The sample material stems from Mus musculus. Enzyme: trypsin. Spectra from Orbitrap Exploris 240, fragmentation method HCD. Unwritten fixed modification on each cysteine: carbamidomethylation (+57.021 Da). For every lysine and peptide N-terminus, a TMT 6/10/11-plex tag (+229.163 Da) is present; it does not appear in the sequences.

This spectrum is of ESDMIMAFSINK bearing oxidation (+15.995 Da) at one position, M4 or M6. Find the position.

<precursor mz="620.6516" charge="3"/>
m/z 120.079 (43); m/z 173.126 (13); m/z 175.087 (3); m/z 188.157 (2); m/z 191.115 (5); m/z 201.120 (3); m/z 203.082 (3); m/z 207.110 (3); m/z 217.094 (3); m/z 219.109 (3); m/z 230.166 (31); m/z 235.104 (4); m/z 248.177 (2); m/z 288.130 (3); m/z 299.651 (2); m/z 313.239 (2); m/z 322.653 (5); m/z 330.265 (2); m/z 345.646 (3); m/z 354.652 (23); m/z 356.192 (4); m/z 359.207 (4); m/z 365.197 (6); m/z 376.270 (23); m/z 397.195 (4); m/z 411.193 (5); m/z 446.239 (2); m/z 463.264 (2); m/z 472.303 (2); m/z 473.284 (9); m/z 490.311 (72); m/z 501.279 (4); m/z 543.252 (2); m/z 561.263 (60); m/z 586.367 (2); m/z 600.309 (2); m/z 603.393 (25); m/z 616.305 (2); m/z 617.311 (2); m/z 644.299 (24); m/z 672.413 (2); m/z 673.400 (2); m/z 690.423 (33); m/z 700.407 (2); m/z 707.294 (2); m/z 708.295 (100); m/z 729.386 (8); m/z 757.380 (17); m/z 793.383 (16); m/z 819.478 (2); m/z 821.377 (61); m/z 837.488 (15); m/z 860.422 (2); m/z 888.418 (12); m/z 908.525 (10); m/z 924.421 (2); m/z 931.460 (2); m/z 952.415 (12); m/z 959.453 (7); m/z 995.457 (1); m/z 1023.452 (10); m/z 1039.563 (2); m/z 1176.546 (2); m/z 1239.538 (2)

b4 at 708.295, b5 at 821.377 and y7 at 1039.563 can be explained by M4 but not by M6. Site assignment: M4 (ESDM[Oxidation]IMAFSINK).

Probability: 0.99
Marked peaks:
F immonium 120.079
internal SI-CO 173.126
internal MA-CO 175.087
internal AF-CO 191.115
internal SI 201.120
internal MA 203.082
internal FS-CO 207.110
internal FS-H2O 217.094
internal AF 219.109
tag ion 230.166
internal FS 235.104
b1 359.207
y1 376.270
b2 446.239
y2-H2O 472.303
y2-NH3 473.284
y2 490.311
b3-H2O 543.252
b3 561.263
y3-NH3 586.367
y3 603.393
b4-CH4SO 644.299
y4-H2O 672.413
y4-NH3 673.400
y4 690.423
b4 708.295
b5-CH4SO 757.380
a5 793.383
y5-H2O 819.478
b5 821.377
y5 837.488
b6-CH4SO 888.418
y6 908.525
a6 924.421
b6 952.415
b7-CH4SO 959.453
a7 995.457
b7 1023.452
y7 1039.563
b9-H2O 1239.538